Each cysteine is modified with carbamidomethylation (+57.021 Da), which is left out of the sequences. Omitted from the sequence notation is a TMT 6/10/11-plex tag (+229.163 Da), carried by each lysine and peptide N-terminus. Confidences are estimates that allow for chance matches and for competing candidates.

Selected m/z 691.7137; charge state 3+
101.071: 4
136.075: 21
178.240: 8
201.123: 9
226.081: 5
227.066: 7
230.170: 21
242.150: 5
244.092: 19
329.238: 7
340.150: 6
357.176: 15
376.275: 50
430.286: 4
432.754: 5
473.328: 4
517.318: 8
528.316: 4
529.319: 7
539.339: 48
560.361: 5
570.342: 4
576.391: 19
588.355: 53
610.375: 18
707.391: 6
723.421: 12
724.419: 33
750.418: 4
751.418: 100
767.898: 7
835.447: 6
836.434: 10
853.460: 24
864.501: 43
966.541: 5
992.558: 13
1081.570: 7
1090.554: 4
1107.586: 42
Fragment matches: 101.07 [Imm-Q]; 136.08 [Imm-Y]; 230.17 [whole tag]; 242.15 [LQ internal]; 244.09 [QD internal]; 329.24 [b1]; 357.18 [LQD internal]; 376.28 [y1]; 430.29 [b2]; 517.32 [b3]; 539.34 [y2]; 560.36 [a4]; 570.34 [b4-18]; 588.36 [b4]; 610.38 [y3]; 707.39 [y4-17]; 723.42 [a5]; 724.42 [y4]; 751.42 [b5]; 835.45 [y5-18]; 836.43 [y5-17]; 853.46 [y5]; 864.50 [b6]; 966.54 [y6]; 992.56 [b7]; 1081.57 [y7]; 1090.55 [b8-17]; 1107.59 [b8]
Assignment: VTSAYLQDIENAYK, high, 99%
Chemical formula: C88[13C]8H151N19[15N]2O29 | Calculated mass: 2072.1196 Da | Precursor mass error: -0.1 ppm | Intensity explained: 87% | Cleavages seen: 13 of 13 | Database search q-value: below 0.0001 | Protein's organism: Felis catus | Observed mass: 2072.119 Da | Stretches of unproven order: none

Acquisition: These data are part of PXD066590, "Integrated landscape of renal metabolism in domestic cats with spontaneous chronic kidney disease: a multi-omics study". Derived from Felis catus. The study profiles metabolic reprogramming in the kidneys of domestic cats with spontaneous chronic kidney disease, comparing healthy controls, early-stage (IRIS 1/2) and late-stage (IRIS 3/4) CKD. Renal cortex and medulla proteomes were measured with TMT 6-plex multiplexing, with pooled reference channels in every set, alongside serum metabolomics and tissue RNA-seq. Peptides were produced with trypsin as the protease. The mass spectrometer was Orbitrap Fusion Lumos.